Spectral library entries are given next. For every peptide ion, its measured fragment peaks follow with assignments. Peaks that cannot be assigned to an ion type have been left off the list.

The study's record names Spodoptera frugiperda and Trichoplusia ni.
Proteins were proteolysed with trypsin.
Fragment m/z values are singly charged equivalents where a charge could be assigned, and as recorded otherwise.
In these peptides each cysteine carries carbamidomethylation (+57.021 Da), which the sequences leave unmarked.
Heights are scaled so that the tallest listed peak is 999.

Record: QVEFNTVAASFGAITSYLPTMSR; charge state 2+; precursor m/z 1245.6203
[120.081,29] = immonium F
[210.122,30] = b2-H2O
[211.107,34] = b2-NH3
[262.119,32] = int(FN)
[262.151,42] = y2
[339.169,36] = b3-H2O
[357.178,64] = b3
[591.291,413] = y5
[702.310,153] = b6-NH3
[704.374,65] = y6
[867.449,39] = y7
[954.469,46] = y8
[1055.518,211] = y9
[1168.602,64] = y10
[1296.657,319] = y12
[1443.729,317] = y13
[1530.765,690] = y14
[1601.795,326] = y15
[1672.839,999] = y16
[1771.899,260] = y17
[1872.963,180] = y18
[1986.999,61] = y19
ID confidence: 99%

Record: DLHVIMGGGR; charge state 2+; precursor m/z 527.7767
[175.119,48] = y1
[201.123,142] = a2
[237.134,65] = int(HV)
[346.186,86] = y4
[348.168,138] = b3-H2O
[366.178,625] = b3
[465.246,145] = b4
[477.224,253] = y5
[590.309,999] = y6
[689.379,776] = y7
[826.435,561] = y8
[1054.550,679] = precursor
ID confidence: 99%